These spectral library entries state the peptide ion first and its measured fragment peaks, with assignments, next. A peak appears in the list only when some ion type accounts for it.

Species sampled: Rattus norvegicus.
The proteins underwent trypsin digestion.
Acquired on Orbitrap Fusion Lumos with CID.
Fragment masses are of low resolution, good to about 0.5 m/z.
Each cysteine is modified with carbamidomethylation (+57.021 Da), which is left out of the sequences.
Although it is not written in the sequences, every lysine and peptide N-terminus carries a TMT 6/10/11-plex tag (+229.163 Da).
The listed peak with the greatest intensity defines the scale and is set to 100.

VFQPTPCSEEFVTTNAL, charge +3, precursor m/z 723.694
317.12	9	y3
401.12	10	y4-NH3
401.73	94	b5^2+
476.25	14	b2
501.28	9	y5-H2O
502.19	13	y5-NH3
519.22	35	y5
604.29	61	b3
684.37	15	b4-NH3
693.80	10	b10-H2O^2+
702.85	19	b10^2+
765.35	10	y7
767.31	10	b11-H2O^2+
776.36	40	b11^2+
802.42	100	b5
803.55	11	b5 13C
816.93	27	b12-H2O^2+
825.98	65	b12^2+
867.42	22	b13-H2O^2+
876.41	34	b13^2+ or y8-H2O
894.46	9	y8
917.96	29	b14-H2O^2+
974.96	9	b15-H2O^2+
984.10	11	b15^2+
1019.58	81	b16^2+
1367.64	57	y12
1368.60	10	y12 13C
Estimated confidence: 99%

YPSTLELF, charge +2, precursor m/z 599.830
279.13	9	y2
393.29	6	b1
408.17	4	y3
460.76	58	b6^2+
590.80	100	p-H2O^2+
791.38	9	b5
920.53	70	b6
1033.57	7	b7
Estimated confidence: 99%

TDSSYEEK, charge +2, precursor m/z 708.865
303.15	5	a1
331.21	11	b1
376.30	31	y1
446.24	79	b2
487.26	3	y2-H2O
505.27	34	y2 or a3
533.23	10	b3
592.26	6	a4
620.31	13	b4
634.34	12	y3
699.87	88	p-H2O^2+
755.37	5	a5
783.34	9	b5
797.42	18	y4
884.49	21	y5
912.39	38	b6
913.25	3	b6 13C
953.48	5	y6-H2O
971.47	100	y6
972.46	8	y6 13C
1013.46	5	a7
1041.51	35	b7
1068.50	5	y7-H2O
1086.53	18	y7
Estimated confidence: 99%